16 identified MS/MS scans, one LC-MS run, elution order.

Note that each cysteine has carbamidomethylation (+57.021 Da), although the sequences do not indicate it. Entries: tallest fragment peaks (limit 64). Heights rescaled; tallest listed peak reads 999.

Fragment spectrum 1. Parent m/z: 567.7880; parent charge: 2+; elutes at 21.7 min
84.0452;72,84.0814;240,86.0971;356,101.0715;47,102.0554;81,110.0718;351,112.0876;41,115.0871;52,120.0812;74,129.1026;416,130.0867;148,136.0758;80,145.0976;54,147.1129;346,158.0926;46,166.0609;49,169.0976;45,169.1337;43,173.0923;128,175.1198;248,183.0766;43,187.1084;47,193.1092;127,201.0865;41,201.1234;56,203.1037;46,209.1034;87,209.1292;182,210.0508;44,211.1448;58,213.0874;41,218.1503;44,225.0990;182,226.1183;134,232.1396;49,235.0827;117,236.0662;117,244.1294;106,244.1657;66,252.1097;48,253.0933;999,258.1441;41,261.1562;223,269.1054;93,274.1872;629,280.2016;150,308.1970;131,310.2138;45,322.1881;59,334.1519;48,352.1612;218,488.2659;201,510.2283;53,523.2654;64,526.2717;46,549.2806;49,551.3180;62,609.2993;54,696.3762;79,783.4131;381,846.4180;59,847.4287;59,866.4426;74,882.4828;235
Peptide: DHVSGLHDVR, secure
Explained intensity: 51% | Species: Caenorhabditis elegans
Ions assigned: 86.10 imm(L/I), 110.07 imm(H), 112.09 imm(R-NH3), 158.09 y1-NH3+, 169.10 VS-H2O internal, 175.12 y1+, 187.11 VS internal, 225.10 a2+, 226.12 VSG-H2O internal, 235.08 b2-H2O+, 244.13 VSG internal, 253.09 b2+, 258.14 SGL internal, 274.19 y2+, 334.15 b3-H2O+, 352.16 b3+, 526.27 y4+, 609.30 b6+, 696.38 y6+, 783.41 y7+, 882.48 y8+

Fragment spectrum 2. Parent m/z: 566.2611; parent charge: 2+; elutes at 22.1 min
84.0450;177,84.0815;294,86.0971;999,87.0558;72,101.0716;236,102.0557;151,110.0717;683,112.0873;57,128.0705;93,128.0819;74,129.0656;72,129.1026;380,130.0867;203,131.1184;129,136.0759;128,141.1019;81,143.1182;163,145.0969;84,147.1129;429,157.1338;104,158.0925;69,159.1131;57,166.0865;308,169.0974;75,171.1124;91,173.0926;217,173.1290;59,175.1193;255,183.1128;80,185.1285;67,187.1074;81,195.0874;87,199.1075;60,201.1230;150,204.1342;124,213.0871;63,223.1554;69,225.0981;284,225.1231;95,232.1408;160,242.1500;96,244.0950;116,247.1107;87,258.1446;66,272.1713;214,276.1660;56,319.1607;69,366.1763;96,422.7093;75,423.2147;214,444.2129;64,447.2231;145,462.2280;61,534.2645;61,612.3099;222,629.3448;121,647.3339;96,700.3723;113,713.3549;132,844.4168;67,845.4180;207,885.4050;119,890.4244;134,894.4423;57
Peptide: VM[Oxidation]GDTPAPDGR, probable
Explained intensity: 13% | Species: Caenorhabditis elegans
Ions assigned: 112.09 imm(R-NH3), 158.09 y1-NH3+, 175.12 y1+, 183.11 b2-CH4SO+, 232.14 y2+, 247.11 b2+, 444.21 y4+, 612.31 y6+, 713.35 y7+, 885.41 y9+

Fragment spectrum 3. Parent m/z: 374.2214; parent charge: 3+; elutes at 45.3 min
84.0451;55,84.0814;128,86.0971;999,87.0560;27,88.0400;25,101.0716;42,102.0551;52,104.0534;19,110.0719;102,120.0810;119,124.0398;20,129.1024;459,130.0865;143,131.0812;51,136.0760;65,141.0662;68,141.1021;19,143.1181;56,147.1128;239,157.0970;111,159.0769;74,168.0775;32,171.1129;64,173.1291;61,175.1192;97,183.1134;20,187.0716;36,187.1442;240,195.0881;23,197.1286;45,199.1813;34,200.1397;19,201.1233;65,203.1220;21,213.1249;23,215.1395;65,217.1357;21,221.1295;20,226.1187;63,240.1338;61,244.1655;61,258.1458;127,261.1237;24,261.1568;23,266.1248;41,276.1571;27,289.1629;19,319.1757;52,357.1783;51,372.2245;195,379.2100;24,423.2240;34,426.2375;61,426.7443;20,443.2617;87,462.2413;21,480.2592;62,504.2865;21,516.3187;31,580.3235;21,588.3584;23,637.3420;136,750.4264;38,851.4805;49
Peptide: IGVTIGHAPQK, secure
Explained intensity: 75% | Species: Caenorhabditis elegans
Ions assigned: 84.05 imm(Q-NH3), 84.08 imm(K-NH3), 86.10 imm(L/I), 101.07 imm(Q), 110.07 imm(H), 129.10 y1-H2O+, 130.09 y1-NH3+, 143.12 a2+, 147.11 y1+, 157.10 GV internal, 171.11 b2+, 173.13 VT-CO internal, 183.11 VT-H2O internal, 187.14 TI-CO internal, 195.09 GH internal, 197.13 TI-H2O internal, 201.12 VT internal, 215.14 TI internal, 226.12 PQ internal, 258.15 y2-NH3+, 266.12 GHA internal, 319.18 y6++, 372.22 y3+, 379.21 IGHA internal, 426.24 y8++, 443.26 y4+, 504.29 y10++, 580.32 y5+, 637.34 y6+, 750.43 y7+, 851.48 y8+

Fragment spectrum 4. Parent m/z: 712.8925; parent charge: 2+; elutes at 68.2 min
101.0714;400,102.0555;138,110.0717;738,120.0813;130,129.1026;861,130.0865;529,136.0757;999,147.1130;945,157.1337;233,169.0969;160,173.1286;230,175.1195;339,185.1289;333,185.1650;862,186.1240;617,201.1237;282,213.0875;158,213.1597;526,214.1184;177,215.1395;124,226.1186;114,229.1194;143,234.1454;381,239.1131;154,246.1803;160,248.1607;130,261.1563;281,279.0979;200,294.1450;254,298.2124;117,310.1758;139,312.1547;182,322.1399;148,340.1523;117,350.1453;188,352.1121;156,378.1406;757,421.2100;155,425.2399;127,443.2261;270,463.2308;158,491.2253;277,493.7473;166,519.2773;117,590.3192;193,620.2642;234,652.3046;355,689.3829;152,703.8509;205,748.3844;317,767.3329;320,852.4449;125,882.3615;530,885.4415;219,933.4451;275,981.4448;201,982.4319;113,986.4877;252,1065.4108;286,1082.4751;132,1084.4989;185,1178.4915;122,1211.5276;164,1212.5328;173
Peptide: ALIATHTDLVENK, probable
Explained intensity: 23% | Species: Caenorhabditis elegans
Ions assigned: 102.06 imm(E), 110.07 imm(H), 129.10 y1-H2O+, 130.09 y1-NH3+, 147.11 y1+, 157.13 a2+, 185.13 b2+, 261.16 y2+, 298.21 b3+

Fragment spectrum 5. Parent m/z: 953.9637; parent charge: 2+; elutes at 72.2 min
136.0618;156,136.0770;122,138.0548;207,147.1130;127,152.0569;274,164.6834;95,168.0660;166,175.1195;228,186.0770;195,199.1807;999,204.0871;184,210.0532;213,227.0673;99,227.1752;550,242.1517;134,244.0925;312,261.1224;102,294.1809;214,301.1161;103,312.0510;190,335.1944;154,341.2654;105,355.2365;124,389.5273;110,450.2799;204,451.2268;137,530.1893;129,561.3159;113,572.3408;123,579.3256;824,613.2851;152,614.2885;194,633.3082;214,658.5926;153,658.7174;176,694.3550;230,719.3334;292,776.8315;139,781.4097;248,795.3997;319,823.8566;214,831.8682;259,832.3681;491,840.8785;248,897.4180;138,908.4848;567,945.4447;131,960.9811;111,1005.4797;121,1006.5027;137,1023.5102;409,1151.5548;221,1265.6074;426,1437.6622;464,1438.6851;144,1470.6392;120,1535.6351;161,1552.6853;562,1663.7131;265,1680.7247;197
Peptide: LIQDGDNQDLTDERFK, secure
Explained intensity: 64% | Species: Caenorhabditis elegans
Ions assigned: 147.11 y1+, 199.18 a2+, 227.18 b2+, 242.15 IQ internal, 244.09 QD internal, 294.18 y2+, 301.12 QDG internal, 355.24 b3+, 450.28 y3+, 561.32 y4-H2O+, 579.33 y4+, 633.31 y10++, 694.36 y5+, 719.33 y12++, 795.40 y6+, 831.87 y14-H2O++, 832.37 y14-NH3++, 840.88 y14++, 897.42 y15++, 908.48 y7+, 945.44 prec-NH3++, 1023.51 y8+, 1151.55 y9+, 1265.61 y10+, 1437.66 y12+, 1552.69 y13+, 1663.71 y14-NH3+, 1680.72 y14+

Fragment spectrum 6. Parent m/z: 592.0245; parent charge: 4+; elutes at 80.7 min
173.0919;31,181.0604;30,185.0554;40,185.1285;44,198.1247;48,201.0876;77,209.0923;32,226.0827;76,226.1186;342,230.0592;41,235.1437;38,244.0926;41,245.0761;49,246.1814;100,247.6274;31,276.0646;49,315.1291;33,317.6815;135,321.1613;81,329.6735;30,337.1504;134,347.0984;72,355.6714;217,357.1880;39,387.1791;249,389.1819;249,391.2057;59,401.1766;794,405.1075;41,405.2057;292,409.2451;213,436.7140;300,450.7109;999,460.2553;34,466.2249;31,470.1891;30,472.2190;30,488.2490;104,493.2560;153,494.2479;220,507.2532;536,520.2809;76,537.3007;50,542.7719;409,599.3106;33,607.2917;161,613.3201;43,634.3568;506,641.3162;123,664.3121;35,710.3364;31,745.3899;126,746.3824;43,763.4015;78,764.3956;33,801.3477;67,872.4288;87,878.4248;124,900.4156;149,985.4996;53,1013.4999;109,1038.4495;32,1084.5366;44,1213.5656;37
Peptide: REAHFCVLAENCDEPQYVK, secure
Explained intensity: 76% | Species: Caenorhabditis elegans
Ions assigned: 173.09 EA-CO internal, 185.13 LA internal, 198.12 PQ-CO internal, 201.09 EA internal, 226.08 EN-H2O internal, 226.12 PQ internal, 244.09 EN internal, 245.08 DE internal, 246.18 y2+, 247.63 b4++, 276.06 CD internal, 315.13 AEN internal, 317.68 y5++, 321.16 b5++, 357.19 b3+, 389.18 PQY internal, 401.18 b6++, 405.11 CDE internal, 409.25 y3+, 450.71 b7++, 470.19 DEPQ internal, 488.25 PQYV internal, 494.25 b4+, 507.25 b8++, 520.28 y4-NH3+, 537.30 y4+, 542.77 b9++, 607.29 b10++, 613.32 a5+, 634.36 y5+, 641.32 b5+, 664.31 b11++, 745.39 y6-H2O+, 763.40 y6+, 801.35 b6+, 878.42 y7+, 900.42 b7+, 985.50 a8+, 1013.50 b8+, 1038.45 y8+, 1084.54 b9+

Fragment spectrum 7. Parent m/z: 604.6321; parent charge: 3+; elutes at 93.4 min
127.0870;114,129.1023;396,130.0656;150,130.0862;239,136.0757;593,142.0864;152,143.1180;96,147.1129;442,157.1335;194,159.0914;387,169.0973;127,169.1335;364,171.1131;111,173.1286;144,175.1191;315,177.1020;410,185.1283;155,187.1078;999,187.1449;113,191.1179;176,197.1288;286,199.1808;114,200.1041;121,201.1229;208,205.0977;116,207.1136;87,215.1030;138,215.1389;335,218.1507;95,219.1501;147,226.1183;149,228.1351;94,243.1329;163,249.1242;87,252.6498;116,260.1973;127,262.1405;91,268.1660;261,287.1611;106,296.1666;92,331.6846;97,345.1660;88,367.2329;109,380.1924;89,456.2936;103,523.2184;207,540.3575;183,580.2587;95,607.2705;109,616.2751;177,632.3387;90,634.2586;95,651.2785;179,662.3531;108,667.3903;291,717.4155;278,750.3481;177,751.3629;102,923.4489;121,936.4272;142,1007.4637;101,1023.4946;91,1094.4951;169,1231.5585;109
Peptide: DVPVAVHSAWVQTCDK, secure
Explained intensity: 37% | Species: Caenorhabditis elegans
Ions assigned: 129.10 y1-H2O+, 130.09 y1-NH3+, 147.11 y1+, 159.09 imm(W), 187.11 a2+, 215.10 b2+, 262.14 y2+, 268.17 PVA internal, 367.23 VPVA internal, 523.22 y4+, 607.27 y10-H2O++, 616.28 y10++, 651.28 y5+, 750.35 y6+, 936.43 y7+, 1007.46 y8+, 1094.50 y9+, 1231.56 y10+

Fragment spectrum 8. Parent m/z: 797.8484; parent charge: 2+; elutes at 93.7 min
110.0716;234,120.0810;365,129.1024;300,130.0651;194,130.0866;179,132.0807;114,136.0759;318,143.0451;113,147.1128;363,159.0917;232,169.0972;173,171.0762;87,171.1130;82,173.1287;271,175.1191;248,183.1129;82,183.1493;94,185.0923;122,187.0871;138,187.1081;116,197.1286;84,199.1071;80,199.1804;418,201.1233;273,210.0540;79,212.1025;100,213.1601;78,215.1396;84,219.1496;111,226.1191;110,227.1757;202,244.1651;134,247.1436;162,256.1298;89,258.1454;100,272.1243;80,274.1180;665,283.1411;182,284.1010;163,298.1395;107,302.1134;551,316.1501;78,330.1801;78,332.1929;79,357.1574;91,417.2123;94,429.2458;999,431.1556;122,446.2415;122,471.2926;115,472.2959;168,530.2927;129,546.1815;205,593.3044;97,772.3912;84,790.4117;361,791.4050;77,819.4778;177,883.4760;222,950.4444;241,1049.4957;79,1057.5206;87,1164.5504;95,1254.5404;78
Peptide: DWEDVCPYTPGQK, secure
Explained intensity: 49% | Species: Caenorhabditis elegans
Ions assigned: 129.10 y1-H2O+, 130.09 y1-NH3+, 136.08 imm(Y), 147.11 y1+, 159.09 imm(W), 171.11 TP-CO internal, 199.11 TP internal, 256.13 TPG internal, 258.15 y2-NH3+, 274.12 a2+, 283.14 PGQ internal, 284.10 b2-H2O+, 302.11 b2+, 332.19 y3+, 357.16 VCP internal, 429.25 y4+, 431.16 b3+, 530.29 y5+, 546.18 b4+, 772.39 y7-H2O+, 790.41 y7+, 950.44 y8+

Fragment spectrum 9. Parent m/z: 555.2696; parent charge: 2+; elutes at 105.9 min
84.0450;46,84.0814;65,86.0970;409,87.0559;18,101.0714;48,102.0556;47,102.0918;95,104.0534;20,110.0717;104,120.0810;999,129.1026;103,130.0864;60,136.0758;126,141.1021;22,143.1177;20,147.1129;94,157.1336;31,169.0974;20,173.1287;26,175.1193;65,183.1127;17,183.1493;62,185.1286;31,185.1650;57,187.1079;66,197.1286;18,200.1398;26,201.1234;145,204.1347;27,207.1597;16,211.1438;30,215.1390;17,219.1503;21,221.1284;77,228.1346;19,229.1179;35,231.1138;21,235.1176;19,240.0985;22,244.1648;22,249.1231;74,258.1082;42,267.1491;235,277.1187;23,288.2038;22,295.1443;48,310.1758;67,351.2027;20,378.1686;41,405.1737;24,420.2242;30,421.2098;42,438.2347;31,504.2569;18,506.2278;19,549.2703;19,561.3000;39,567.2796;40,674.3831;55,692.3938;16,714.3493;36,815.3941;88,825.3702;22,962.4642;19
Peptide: FFTFEQYK, secure
Explained intensity: 61%
Ions assigned: 84.05 imm(E-H2O), 84.08 imm(K-NH3), 101.07 imm(Q), 102.06 imm(E), 120.08 imm(F), 129.10 y1-H2O+, 130.09 y1-NH3+, 136.08 imm(Y), 147.11 y1+, 221.13 FT-CO internal, 231.11 FT-H2O internal, 240.10 EQ-H2O internal, 249.12 FT internal, 258.11 EQ internal, 267.15 a2+, 277.12 FE internal, 295.14 b2+, 310.18 y2+, 378.17 TFE internal, 405.17 FEQ internal, 420.22 y3-H2O+, 421.21 y3-NH3+, 438.23 y3+, 506.23 TFEQ internal, 549.27 y4-H2O+, 567.28 y4+, 714.35 y5+, 815.39 y6+, 962.46 y7+

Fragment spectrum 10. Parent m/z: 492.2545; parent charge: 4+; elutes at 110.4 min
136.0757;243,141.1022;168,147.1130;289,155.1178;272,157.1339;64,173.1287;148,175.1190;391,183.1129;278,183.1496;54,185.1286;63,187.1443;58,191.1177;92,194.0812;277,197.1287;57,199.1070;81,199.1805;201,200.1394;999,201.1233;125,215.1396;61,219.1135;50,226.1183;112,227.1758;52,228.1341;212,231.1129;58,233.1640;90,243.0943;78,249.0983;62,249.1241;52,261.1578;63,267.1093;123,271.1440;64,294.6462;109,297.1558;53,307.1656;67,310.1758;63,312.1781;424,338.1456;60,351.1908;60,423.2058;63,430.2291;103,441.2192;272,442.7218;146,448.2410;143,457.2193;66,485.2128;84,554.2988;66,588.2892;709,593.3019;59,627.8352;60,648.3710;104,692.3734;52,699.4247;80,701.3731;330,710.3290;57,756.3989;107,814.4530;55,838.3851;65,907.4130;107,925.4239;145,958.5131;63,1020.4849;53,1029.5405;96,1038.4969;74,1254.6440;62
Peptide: NIFAEHPQAGSLLFEHR, secure
Explained intensity: 61% | Species: Caenorhabditis elegans
Ions assigned: 173.13 SL-CO internal, 175.12 y1+, 183.11 SL-H2O internal, 191.12 FA-CO internal, 199.18 LL-CO internal, 200.14 a2+, 201.12 SL internal, 219.11 FA internal, 226.12 PQ internal, 227.18 LL internal, 228.13 b2+, 233.16 IF-CO internal, 249.10 EH-H2O internal, 261.16 IF internal, 267.11 EH internal, 294.65 y4++, 297.16 PQA internal, 312.18 y2+, 338.15 AEH internal, 351.19 y5++, 423.21 y3-H2O+, 441.22 y3+, 485.21 FAEH internal, 588.29 y4+, 627.84 y11++, 701.37 y5+, 814.45 y6+, 958.51 y8+, 1029.54 y9+, 1254.64 y11+

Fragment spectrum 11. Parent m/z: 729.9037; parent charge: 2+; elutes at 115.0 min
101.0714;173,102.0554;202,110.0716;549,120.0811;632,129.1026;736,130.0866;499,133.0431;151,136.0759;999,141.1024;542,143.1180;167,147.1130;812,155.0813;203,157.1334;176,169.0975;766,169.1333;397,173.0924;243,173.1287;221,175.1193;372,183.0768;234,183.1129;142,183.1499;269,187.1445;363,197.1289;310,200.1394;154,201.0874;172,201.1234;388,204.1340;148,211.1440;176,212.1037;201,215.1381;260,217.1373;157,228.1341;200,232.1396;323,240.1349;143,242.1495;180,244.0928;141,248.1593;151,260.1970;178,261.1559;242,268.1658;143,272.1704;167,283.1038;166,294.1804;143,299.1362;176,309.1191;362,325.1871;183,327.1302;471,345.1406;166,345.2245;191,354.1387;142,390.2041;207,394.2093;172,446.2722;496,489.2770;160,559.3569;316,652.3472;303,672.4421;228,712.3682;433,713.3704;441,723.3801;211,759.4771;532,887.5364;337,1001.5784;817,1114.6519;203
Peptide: EAGSINQSLLTLGR, secure
Explained intensity: 28% | Species: Caenorhabditis elegans
Ions assigned: 101.07 imm(Q), 102.06 a1+, 173.09 a2+, 175.12 y1+, 183.08 b2-H2O+, 201.09 b2+, 232.14 y2+, 327.13 b4-H2O+, 345.14 b4+, 345.22 y3+, 446.27 y4+, 559.36 y5+, 672.44 y6+, 759.48 y7+, 887.54 y8+, 1001.58 y9+, 1114.65 y10+

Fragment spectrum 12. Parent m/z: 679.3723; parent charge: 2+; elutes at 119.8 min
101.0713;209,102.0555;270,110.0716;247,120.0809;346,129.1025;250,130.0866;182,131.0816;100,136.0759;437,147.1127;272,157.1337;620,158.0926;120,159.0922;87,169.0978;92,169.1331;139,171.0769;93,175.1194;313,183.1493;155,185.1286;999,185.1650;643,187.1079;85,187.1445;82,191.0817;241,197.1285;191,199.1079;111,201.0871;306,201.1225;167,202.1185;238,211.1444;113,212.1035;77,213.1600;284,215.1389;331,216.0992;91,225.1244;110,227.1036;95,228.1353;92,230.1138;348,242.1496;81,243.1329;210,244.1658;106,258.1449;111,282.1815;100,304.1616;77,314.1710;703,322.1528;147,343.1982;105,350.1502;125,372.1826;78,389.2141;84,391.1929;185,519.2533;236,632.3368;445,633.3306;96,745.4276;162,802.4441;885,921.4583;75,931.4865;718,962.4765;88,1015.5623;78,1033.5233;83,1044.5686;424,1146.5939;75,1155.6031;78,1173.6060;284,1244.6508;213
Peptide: IAELEGLLQSER, secure
Explained intensity: 55% | Species: Caenorhabditis elegans
Ions assigned: 101.07 imm(Q), 102.06 imm(E), 157.13 a2+, 158.09 y1-NH3+, 175.12 y1+, 185.13 b2+, 201.09 AE internal, 215.14 EL-CO internal, 216.10 QS internal, 225.12 EL-H2O internal, 242.15 LQ internal, 243.13 EL internal, 304.16 y2+, 314.17 b3+, 391.19 y3+, 519.25 y4+, 632.34 y5+, 745.43 y6+, 802.44 y7+, 931.49 y8+, 1044.57 y9+, 1155.60 y10-H2O+, 1173.61 y10+, 1244.65 y11+

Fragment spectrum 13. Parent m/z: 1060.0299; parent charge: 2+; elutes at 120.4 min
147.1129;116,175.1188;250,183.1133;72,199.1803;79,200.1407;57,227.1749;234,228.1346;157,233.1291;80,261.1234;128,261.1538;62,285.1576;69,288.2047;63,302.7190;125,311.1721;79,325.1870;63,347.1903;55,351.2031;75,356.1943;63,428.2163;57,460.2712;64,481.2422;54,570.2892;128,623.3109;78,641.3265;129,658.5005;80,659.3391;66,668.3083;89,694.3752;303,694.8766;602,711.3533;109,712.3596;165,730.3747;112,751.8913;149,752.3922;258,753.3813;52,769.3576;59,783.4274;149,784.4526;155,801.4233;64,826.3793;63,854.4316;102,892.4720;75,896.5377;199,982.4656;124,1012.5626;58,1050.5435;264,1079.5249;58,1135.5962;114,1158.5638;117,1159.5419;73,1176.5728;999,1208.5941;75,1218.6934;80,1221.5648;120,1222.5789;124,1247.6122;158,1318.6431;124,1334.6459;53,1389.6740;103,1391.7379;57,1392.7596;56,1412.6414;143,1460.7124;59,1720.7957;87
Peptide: SASTVAAAAAAAPPGVDMATFNK, secure
Explained intensity: 39%
Ions assigned: 147.11 y1+, 261.15 y2+, 285.16 AAAA internal, 311.17 AAAP internal, 351.20 PPGV internal, 428.22 b5-H2O+, 570.29 b7-H2O+, 641.33 b8-H2O+, 659.34 b8+, 711.35 y6+, 712.36 b9-H2O+, 730.37 b9+, 801.42 b10+, 826.38 y7+, 854.43 b11-H2O+, 982.47 y9+, 1079.52 y10+, 1158.56 y11-H2O+, 1159.54 y11-NH3+, 1176.57 y11+, 1247.61 y12+, 1318.64 y13+, 1389.67 y14+, 1460.71 y15+

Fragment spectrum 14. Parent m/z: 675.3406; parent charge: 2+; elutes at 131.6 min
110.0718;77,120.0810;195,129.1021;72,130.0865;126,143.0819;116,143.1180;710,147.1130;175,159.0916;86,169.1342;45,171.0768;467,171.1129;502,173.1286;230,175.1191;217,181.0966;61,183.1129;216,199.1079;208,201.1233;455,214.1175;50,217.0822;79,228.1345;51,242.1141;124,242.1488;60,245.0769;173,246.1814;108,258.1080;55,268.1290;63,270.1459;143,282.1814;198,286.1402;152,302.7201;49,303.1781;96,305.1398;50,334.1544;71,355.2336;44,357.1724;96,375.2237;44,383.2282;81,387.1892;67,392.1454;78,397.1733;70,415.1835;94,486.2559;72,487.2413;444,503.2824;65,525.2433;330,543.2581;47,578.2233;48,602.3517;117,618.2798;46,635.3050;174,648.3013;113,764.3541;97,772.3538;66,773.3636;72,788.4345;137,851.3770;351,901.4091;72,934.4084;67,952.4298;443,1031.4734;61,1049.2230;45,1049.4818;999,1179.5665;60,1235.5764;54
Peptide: GIDEFWVQEVK, secure
Explained intensity: 31% | Species: Caenorhabditis elegans
Ions assigned: 120.08 imm(F), 129.10 y1-H2O+, 130.09 y1-NH3+, 143.12 a2+, 147.11 y1+, 159.09 imm(W), 171.11 b2+, 246.18 y2+, 268.13 b3-H2O+, 286.14 b3+, 375.22 y3+, 387.19 a4+, 392.15 DEF internal, 397.17 b4-H2O+, 415.18 b4+, 486.26 y4-NH3+, 503.28 y4+, 543.26 WVQE internal, 578.22 DEFW internal, 602.35 y5+, 788.43 y6+, 1179.57 y9+

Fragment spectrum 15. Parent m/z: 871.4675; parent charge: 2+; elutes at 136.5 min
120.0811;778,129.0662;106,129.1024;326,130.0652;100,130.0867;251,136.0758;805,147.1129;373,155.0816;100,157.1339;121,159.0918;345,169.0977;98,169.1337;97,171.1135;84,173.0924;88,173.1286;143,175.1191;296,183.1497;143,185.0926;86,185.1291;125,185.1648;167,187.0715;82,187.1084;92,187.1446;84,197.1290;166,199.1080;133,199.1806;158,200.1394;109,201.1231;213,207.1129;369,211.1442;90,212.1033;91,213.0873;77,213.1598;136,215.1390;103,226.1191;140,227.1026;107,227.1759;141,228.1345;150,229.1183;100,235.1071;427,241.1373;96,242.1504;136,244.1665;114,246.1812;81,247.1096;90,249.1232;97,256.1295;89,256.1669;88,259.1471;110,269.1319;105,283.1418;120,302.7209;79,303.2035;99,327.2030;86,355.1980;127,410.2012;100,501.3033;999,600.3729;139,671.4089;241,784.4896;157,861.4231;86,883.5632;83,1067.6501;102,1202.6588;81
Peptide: AYFSAATM[Oxidation]VIAVPTGVK, secure
Explained intensity: 61%
Ions assigned: 120.08 imm(F), 129.10 y1-H2O+, 130.09 y1-NH3+, 136.08 imm(Y), 147.11 y1+, 155.08 AT-H2O internal, 157.13 IA-CO internal, 169.13 VP-CO internal, 171.11 AV internal, 173.09 AT internal, 185.13 IA internal, 185.16 VI-CO internal, 197.13 VP internal, 199.11 PT internal, 207.11 a2+, 213.16 VI internal, 235.11 b2+, 246.18 y2+, 247.11 M[Oxidation]V internal, 256.13 PTG internal, 303.20 y3+, 355.20 VPTG internal, 501.30 y5+, 600.37 y6+, 671.41 y7+, 784.49 y8+, 883.56 y9+, 1067.65 y11-CH4SO+

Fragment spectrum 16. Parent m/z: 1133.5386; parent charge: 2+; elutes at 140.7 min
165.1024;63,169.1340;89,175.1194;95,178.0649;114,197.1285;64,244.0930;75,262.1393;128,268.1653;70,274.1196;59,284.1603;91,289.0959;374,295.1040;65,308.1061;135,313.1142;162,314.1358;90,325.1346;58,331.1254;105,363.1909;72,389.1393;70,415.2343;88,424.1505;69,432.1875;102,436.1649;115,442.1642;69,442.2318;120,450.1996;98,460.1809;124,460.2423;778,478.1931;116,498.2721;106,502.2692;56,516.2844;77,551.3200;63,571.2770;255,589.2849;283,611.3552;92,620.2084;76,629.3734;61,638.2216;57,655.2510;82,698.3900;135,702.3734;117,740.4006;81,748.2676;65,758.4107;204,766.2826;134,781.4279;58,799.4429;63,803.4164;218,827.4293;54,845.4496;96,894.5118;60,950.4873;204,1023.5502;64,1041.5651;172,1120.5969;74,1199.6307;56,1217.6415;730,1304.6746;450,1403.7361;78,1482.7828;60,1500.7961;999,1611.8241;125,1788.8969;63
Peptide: ADGSFCQPVSPGLFTIEPTDK, secure
Explained intensity: 77% | Species: Caenorhabditis elegans
Ions assigned: 169.13 PV-CO internal, 197.13 PV internal, 244.09 b3+, 262.14 y2+, 268.17 PGL internal, 284.16 PVS internal, 289.10 CQ internal, 308.11 FC internal, 313.11 b4-H2O+, 314.14 PTD internal, 331.13 b4+, 363.19 y3+, 415.23 PGLF internal, 436.16 FCQ internal, 442.23 y4-H2O+, 450.20 a5+, 460.18 b5-H2O+, 460.24 y4+, 478.19 b5+, 516.28 PGLFT internal, 551.32 PVSPGL internal, 571.28 y5-H2O+, 589.28 y5+, 620.21 b6-H2O+, 638.22 b6+, 702.37 y6+, 748.27 b7-H2O+, 766.28 b7+, 803.42 y7+, 950.49 y8+, 1120.60 y10+, 1199.63 y11-H2O+, 1217.64 y11+, 1304.67 y12+, 1403.74 y13+, 1482.78 y14-H2O+, 1500.80 y14+, 1611.82 y15-NH3+, 1788.90 y16+

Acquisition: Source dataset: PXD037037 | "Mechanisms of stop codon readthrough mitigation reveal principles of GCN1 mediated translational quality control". Species listed for the study: Caenorhabditis elegans and Homo sapiens. Enzyme: trypsin. These are HCD spectra acquired on Q Exactive HF.